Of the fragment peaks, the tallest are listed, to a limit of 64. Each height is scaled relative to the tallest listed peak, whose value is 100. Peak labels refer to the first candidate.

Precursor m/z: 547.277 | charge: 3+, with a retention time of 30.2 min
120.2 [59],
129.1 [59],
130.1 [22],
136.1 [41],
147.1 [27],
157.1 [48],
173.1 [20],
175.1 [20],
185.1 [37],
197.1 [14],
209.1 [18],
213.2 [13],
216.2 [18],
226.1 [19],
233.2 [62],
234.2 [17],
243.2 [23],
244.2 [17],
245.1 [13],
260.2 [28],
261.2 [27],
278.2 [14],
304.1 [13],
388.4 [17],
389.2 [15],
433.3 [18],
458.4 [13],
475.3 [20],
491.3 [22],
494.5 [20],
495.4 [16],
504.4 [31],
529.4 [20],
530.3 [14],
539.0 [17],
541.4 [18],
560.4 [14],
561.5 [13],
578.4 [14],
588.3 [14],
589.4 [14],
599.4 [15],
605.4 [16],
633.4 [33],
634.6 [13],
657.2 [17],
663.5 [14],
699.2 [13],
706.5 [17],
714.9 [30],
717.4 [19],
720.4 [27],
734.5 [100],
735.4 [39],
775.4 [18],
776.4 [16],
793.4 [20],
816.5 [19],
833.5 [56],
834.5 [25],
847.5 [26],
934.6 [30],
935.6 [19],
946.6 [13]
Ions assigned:
147.1 → y1
260.2 → y2
504.4 → y4
633.4 → y5
734.5 → y6
847.5 → y7
934.6 → y8
243.2 → b2
491.3 → b4
578.4 → b5
706.5 → b6
793.4 → b7
129.1 → y1-H2O
717.4 → y6-NH3
226.1 → b2-NH3
775.4 → b7-H2O
388.4 → b7-H2O²⁺
541.4 → p-H2O³⁺
120.2 → immonium F
634.6 → y5 isotope
735.4 → y6 isotope
935.6 → y8 isotope
Candidate peptides:
1) NKFTSQSLTEDELK, probability 0.99
Elemental formula: C70H114N18O27
Cleavages seen: 10 of 13
Organism: Exaiptasia diaphana
Residues the ladder does not order: N1-K2, F3-T4, D11-E12

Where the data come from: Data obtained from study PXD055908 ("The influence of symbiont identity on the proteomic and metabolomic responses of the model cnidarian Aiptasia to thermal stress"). Organism: Exaiptasia diaphana. The sample: material: host tissue fraction (symbionts removed). The digest was prepared with trypsin. Acquisition: HCD on Orbitrap Fusion Lumos. Fragments were measured at unit resolution, so match them within 0.5 m/z.